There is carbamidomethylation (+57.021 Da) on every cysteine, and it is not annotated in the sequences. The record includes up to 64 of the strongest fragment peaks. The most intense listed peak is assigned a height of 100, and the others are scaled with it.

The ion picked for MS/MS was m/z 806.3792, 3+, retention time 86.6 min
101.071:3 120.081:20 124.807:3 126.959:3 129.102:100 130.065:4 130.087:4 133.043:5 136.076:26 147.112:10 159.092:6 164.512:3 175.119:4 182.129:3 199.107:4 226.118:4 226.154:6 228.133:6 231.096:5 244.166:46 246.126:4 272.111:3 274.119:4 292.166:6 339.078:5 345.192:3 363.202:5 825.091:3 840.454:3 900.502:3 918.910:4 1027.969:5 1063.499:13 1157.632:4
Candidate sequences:
* YKAAFTECCQ(deam)AADKAACLLPK: 85%
* none of these: 15%
Formula: C104H165N27O33S3
Theoretical neutral mass: 2416.1225 Da
Error: -2.8 ppm
Explained intensity: 81%
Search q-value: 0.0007
Measured neutral mass: 2416.116 Da
Fragment matches: 129.102 = y1-H2O, 244.166 = y2, 136.076 = imm Y, 120.081 = imm F, 1063.499 = y19^2+, 147.112 = y1, 226.154 = y2-H2O, 292.166 = b2, 231.096 = int(TE), 133.043 = imm C(cam), 363.202 = b3, 1027.969 = y18^2+, 918.910 = y16^2+, 1157.632 = y11, 130.087 = y1-NH3, 274.119 = int(CL), 246.126 = int(CL-CO), 345.192 = b3-H2O

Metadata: The study covers Mycobacterium tuberculosis and Homo sapiens. Sample conditions: extract: FASP tryptic digest. Proteolytic enzyme: trypsin. MS2 spectra: HCD, acquired on Q Exactive.